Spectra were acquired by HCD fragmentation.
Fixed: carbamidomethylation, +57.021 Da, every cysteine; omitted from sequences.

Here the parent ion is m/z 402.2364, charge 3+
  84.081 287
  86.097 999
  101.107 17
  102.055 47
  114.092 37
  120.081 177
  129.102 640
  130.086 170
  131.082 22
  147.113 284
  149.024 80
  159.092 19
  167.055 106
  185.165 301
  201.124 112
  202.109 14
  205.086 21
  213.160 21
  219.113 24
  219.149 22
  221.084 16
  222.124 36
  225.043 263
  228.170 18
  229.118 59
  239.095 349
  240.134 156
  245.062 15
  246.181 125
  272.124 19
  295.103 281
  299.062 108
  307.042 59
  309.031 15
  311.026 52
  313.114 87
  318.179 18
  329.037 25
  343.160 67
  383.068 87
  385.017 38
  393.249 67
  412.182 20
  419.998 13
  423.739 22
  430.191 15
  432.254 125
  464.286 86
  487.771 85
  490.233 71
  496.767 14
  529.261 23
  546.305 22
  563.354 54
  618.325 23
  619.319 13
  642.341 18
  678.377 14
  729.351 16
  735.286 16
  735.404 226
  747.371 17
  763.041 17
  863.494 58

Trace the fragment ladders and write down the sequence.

The precursor sits at m/z 402.2364 with charge 3+, so the neutral mass is 1203.687 Da.

y series, read from the C-terminus, beginning at water plus a proton (19.018):
y1 147.113: +128.095 = K
y2 246.181: +99.068 = V
y3 393.249: +147.068 = F
y4 464.286: +71.037 = A
y5 563.354: +99.068 = V
y6 678.377: +115.023 = D
y7 735.404: +57.027 = G
y8 863.494: +128.090 = K
Subtract the last y ion from the whole peptide (MH+): 341.20 = an unread stretch

b ions, from the N-terminus, starting at a proton (1.007):
b2 213.160: +212.153 = possibly L/I + V
b(n) 642.341: +429.181 = an unread stretch

Between the cleavages of b 213.160 and y 863.494, by the precursor mass: 129.05 = E

Sequence with mass gaps: <gap 212.153>EKGDVAFVK.

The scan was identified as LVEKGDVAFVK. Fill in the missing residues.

- LV: calculated 212.152, observed 212.153
Total: 1203.686 Da calculated, 1203.687 Da from the precursor.

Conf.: almost certain
Matched peaks: 84.08 imm. K-NH3; 86.10 imm. L/I; 101.11 imm. K; 102.06 imm. E; 120.08 imm. F; 129.10 y(1)-H2O; 130.09 y(1)-NH3; 147.11 y(1); 185.17 a(2); 201.12 internal-VE-CO; 213.16 b(2); 219.11 internal-AF; 228.17 y(2)-H2O; 229.12 internal-VE; 246.18 y(2); 272.12 internal-GDV; 318.18 internal-VAF; 343.16 internal-GDVA; 393.25 y(3); 423.74 y(8)-NH3++; 430.19 internal-EKGD; 432.25 y(8)++; 464.29 y(4); 487.77 y(9)-H2O++; 496.77 y(9)++; 546.31 y(10)++; 563.35 y(5); 642.34 b(6); 678.38 y(6); 735.40 y(7); 863.49 y(8)